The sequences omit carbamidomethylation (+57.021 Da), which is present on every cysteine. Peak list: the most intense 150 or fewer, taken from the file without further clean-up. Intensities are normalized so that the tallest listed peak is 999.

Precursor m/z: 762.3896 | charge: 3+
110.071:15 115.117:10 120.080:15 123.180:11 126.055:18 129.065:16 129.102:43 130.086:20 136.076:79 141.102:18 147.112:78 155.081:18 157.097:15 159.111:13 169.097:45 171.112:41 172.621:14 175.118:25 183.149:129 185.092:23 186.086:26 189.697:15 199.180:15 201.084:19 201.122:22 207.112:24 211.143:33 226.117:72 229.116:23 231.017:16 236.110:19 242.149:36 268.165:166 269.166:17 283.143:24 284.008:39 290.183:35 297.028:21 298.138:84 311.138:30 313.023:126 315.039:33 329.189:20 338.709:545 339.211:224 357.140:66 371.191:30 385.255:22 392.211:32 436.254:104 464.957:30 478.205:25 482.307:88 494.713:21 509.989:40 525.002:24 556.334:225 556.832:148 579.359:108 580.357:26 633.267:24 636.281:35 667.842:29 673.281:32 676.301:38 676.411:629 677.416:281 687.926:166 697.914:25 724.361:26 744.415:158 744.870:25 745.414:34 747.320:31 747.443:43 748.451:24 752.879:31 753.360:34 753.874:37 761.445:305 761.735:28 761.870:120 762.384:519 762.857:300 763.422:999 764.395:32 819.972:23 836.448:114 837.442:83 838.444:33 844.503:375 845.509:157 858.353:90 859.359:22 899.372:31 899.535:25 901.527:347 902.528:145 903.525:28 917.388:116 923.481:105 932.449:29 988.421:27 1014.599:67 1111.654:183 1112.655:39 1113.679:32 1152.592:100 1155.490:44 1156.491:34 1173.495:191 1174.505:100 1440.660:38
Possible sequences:
  VSEPSGDSSAAGQPLGPAPPPPIR picked at isotope +1: 0.90
Elemental formula: C99H158N28O34
Monoisotopic mass: 2283.1495 Da
Backbone bonds with an ion: 12 of 23
From protein: Tonsoku-like protein (TONSL, Q96HA7)
Location: 911-934
Neutral mass: 2284.147 Da (M+1 peak)
Residues whose order the peaks leave open: V1-A10, G12-Q13, P22-I23
Fragment assignments: [(129.065, "int(AG)"), (155.081, "int(GP)"), (157.097, "int(PS-28)"), (159.111, "a2"), (169.097, "b2-18"), (171.112, "int(LG)"), (175.118, "y1"), (183.149, "int(PL-28)"), (185.092, "int(PS)"), (186.086, "int(GQ)"), (211.143, "int(PL)"), (226.117, "int(QP)"), (268.165, "int(PLG)"), (269.166, "int(PLG) M+1"), (290.183, "y5^2+"), (298.138, "b3-18"), (338.709, "y6^2+"), (339.211, "y6^2+ M+1"), (357.140, "int(PSGD)"), (385.255, "y3"), (436.254, "int(PLGPA)"), (482.307, "y4"), (556.334, "y11^2+"), (556.832, "y11^2+ M+1"), (579.359, "y5"), (580.357, "y5 M+1"), (676.411, "y6"), (677.416, "y6 M+1"), (747.443, "y7"), (748.451, "y7 M+1"), (844.503, "y8"), (845.509, "y8 M+1"), (899.372, "b10-18"), (901.527, "y9"), (902.528, "y9 M+1"), (903.525, "y9 M+2"), (917.388, "b10"), (988.421, "b11"), (1014.599, "y10"), (1111.654, "y11"), (1112.655, "y11 M+1"), (1155.490, "b13-18"), (1156.491, "b13-18 M+1"), (1173.495, "b13"), (1174.505, "b13 M+1"), (1440.660, "b16")]

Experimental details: Sample origin: Homo sapiens. Enzyme used for proteolysis: trypsin. Precursor fragmentation: HCD.